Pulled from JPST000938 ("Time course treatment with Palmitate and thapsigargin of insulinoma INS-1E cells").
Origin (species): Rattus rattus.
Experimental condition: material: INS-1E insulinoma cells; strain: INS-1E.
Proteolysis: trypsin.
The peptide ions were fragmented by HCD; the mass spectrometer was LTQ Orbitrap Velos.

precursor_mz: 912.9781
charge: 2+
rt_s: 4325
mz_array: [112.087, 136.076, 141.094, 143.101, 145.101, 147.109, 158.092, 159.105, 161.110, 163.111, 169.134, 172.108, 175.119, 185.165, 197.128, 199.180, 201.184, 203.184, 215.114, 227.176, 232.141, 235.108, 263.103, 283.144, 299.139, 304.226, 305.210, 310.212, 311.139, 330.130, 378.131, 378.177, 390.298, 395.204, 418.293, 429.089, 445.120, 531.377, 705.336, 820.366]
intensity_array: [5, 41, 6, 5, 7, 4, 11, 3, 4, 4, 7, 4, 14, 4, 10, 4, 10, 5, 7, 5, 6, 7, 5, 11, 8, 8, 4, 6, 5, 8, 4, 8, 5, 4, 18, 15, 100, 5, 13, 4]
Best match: [iTRAQ8plex]-LIM[Oxidation]LVDDFYYGR
Confidence in the match: 99%
Formula: C78[13C]7H129N18[15N]O23S | Precursor mass error: -1.0 ppm | Intensity explained: 39% | Bonds covered: 7 of 11 | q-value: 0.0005 | Protein match: Pogo transposable element derived with ZNF domain (Pogz, A0ABK0LDR4) | Observed mass: 1823.942 Da | Order not fixed by the main ion series: M3-D6, F8-Y9
Explained peaks: 175.119 -> y(1), 232.141 -> y(2), 395.204 -> y(3), 705.336 -> y(5), 820.366 -> y(6), 418.293 -> b(1), 531.377 -> b(2), 158.092 -> y(1)-NH3, 215.114 -> y(2)-NH3, 378.177 -> y(3)-NH3, 390.298 -> a(1), 330.130 -> internal VDD, 378.131 -> internal DDF, 112.087 -> imm R-NH3, 136.076 -> imm Y, 305.210 -> tag ion